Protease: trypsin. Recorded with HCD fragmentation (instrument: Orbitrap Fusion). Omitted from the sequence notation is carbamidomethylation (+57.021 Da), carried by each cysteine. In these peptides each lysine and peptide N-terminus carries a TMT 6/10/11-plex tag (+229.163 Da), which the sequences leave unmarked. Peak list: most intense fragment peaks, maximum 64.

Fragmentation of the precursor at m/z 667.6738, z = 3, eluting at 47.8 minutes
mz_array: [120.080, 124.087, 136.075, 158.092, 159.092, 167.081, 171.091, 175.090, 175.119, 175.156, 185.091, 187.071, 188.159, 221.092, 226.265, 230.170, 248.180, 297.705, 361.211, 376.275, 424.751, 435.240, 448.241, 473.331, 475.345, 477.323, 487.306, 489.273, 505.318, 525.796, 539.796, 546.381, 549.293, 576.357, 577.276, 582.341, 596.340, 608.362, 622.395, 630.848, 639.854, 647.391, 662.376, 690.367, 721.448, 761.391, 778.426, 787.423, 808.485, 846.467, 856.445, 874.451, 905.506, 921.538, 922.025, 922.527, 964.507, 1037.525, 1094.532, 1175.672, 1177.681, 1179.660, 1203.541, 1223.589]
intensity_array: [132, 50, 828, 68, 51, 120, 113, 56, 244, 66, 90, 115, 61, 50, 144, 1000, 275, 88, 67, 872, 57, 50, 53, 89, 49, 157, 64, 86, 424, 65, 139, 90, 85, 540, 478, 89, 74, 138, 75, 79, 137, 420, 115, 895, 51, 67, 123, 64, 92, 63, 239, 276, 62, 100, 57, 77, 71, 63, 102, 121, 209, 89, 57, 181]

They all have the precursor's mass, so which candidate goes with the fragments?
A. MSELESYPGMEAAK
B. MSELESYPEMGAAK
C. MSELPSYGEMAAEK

MSELPSYGEMAAEK, candidate C. b and y ions that find a matching peak: 8 for A, 5 for B and 15 for C.

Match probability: 0.99
Interpreted peaks: {"136.08": "Y immonium", "167.08": "internal-PS-H2O", "185.09": "internal-PS", "187.07": "internal-GE", "221.09": "internal-YG", "230.17": "whole tag", "361.21": "b1", "376.28": "y1", "448.24": "b2", "487.31": "y2-H2O", "505.32": "y2", "549.29": "a3", "576.36": "y3", "577.28": "b3", "647.39": "y4", "662.38": "a4", "690.37": "b4", "778.43": "y5", "787.42": "b5", "856.45": "b6-H2O", "874.45": "b6", "964.51": "y7", "1037.53": "b7", "1094.53": "b8", "1223.59": "b9"}